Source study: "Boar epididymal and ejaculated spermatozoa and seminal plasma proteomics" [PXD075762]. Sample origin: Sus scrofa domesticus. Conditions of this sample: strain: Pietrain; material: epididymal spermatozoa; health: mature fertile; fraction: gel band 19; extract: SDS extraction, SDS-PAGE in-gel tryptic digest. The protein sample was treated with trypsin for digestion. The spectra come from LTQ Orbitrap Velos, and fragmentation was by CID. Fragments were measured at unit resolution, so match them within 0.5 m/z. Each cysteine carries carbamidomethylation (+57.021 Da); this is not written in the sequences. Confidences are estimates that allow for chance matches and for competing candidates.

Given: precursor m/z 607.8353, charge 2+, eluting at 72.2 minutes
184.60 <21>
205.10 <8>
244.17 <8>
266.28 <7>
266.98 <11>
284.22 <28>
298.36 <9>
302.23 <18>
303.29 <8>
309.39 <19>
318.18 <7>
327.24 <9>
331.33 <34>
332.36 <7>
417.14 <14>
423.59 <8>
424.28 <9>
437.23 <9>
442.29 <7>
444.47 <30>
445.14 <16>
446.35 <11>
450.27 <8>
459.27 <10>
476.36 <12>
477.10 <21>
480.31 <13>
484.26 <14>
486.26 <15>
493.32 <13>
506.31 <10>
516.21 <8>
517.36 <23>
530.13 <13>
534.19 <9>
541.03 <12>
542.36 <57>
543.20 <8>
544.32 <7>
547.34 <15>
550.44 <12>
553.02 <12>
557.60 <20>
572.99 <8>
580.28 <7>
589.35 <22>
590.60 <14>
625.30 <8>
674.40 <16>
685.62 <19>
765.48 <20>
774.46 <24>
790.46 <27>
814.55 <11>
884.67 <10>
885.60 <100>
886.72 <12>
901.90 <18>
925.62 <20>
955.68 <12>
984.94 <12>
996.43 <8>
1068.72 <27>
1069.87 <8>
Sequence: DDVAEQLLALK
Estimated confidence: secure, 99%
Modifications: none
Chemical formula: C53H91N13O19
Calculated mass: 1213.6554 Da
Intensity explained: 31%
Measured neutral mass: 1213.656 Da
Order not fixed by the main ion series: D2-V3
Ions assigned:
y3: 331.33
y4: 444.47
y5: 557.60
y6: 685.62
y7: 814.55
y8: 885.60
y10(2+): 550.44
b8: 884.67
b9: 955.68
b10: 1068.72
a3: 302.23
y8 iso1: 886.72
b10 iso1: 1069.87